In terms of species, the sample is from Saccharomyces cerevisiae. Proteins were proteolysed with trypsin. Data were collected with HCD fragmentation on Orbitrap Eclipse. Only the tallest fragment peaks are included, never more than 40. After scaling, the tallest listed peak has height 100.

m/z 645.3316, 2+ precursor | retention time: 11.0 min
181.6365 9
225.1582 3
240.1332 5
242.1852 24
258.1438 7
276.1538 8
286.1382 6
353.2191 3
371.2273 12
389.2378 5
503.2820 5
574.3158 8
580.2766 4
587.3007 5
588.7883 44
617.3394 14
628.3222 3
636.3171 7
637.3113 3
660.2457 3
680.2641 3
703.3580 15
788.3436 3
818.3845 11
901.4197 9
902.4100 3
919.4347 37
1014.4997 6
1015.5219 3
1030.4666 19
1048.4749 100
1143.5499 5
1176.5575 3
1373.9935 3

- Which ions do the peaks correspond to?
  276.15 is y(2), 389.24 is y(3), 503.28 is y(4), 574.32 is y(5), 703.36 is y(6), 818.38 is y(7), 919.43 is y(8), 1048.47 is y(9), 588.79 is y(10) 2+, 242.19 is b(2), 371.23 is b(3), 587.30 is b(5), 901.42 is b(8), 1014.50 is b(9), 1143.55 is b(10), 258.14 is y(2)-H2O, 902.41 is y(8)-NH3, 1030.47 is y(9)-H2O, 580.28 is y(10)-NH3 2+, 225.16 is b(2)-NH3, 353.22 is b(3)-H2O

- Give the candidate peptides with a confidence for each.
  LKETDEANIEK
Certainty: 99%

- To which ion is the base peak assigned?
  For m/z 1048.4749, the assignment is y(9): the last 9 residues (ETDEANIEK), charge 1+.

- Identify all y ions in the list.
  y2, y3, y4, y5, y6, y7, y8, y9 and y10.

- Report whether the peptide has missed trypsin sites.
  The number of missed sites is 1: after K2.